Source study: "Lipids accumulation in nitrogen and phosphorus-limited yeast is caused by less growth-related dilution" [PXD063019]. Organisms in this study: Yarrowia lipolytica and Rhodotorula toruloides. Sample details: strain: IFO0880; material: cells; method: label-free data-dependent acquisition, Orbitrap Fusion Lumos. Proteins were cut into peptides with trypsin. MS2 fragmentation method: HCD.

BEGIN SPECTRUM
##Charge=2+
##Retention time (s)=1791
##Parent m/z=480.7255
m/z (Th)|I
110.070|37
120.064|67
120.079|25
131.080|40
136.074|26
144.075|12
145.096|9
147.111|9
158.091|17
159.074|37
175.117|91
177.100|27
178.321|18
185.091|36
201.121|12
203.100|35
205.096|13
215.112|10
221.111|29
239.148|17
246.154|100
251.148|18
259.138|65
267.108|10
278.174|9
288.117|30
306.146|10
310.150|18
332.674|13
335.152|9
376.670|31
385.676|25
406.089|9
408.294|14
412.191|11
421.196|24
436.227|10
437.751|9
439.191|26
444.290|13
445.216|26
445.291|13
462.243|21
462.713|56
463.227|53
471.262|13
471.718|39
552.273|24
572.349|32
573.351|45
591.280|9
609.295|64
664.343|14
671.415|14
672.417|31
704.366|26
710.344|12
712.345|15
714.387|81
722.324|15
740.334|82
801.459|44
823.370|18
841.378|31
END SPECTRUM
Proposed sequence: TAHELGMTT - secure, 99%
Precursor mass error: -1.9 ppm
Intensity explained: 31%
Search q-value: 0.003
Residues whose order the peaks leave open: T1-H3
Peaks accounted for: 120.064 is y1; 221.111 is y2; 310.150 is b3; 439.191 is b4; 552.273 is b5; 609.295 is b6; 740.334 is b7; 841.378 is b8; 421.196 is b8^2; 203.100 is y2-H2O; 385.676 is y7-H2O^2; 591.280 is b6-H2O; 722.324 is b7-H2O; 823.370 is b8-H2O; 412.191 is b8-H2O^2; 145.096 is a2; 471.718 is prec-H2O^2; 110.070 is immonium H